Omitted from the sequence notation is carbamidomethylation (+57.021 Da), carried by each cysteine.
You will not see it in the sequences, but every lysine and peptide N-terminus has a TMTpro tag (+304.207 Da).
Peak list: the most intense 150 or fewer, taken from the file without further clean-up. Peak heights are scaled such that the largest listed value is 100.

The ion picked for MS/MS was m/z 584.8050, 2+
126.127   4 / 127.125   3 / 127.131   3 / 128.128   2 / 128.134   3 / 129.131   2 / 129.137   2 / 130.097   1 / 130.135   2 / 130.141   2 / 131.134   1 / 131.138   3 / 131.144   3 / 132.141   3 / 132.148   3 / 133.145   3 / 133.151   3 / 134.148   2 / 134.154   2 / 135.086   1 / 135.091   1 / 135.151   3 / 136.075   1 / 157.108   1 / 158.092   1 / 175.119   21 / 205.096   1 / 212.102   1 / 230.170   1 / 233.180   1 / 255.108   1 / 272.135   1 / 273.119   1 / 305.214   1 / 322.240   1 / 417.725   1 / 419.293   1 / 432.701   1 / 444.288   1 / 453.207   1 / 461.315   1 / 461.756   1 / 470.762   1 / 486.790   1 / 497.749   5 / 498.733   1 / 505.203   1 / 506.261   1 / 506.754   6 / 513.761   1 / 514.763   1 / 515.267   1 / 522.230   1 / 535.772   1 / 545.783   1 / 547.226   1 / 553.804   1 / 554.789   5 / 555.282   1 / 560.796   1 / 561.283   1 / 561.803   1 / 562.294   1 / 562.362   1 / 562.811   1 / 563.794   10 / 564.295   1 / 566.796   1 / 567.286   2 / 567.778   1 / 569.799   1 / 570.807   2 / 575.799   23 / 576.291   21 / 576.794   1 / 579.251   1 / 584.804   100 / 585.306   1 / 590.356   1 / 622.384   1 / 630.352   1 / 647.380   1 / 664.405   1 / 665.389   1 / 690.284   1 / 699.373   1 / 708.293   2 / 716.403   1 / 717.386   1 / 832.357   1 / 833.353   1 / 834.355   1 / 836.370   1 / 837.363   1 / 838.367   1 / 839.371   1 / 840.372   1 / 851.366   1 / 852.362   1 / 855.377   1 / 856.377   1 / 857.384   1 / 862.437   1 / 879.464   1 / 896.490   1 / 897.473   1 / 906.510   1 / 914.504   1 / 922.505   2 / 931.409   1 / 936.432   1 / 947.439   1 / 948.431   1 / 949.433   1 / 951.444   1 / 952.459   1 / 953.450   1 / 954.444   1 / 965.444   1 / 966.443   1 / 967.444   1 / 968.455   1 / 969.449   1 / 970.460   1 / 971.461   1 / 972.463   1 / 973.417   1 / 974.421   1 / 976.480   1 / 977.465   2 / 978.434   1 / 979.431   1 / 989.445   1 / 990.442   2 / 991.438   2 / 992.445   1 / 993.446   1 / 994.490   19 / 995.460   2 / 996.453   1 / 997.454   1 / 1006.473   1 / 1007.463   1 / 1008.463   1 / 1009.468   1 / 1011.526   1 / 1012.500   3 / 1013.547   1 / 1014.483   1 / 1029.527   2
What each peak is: no ion series assigned
ID: unknown
Measured neutral mass: 1167.595 Da

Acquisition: Sample from Homo sapiens. The sample: run type: fraction series; extract: Fe-NTA phosphopeptide enrichment; fraction: 7. Digest: trypsin. Tandem mass spectra were obtained on Orbitrap Ascend by means of HCD fragmentation.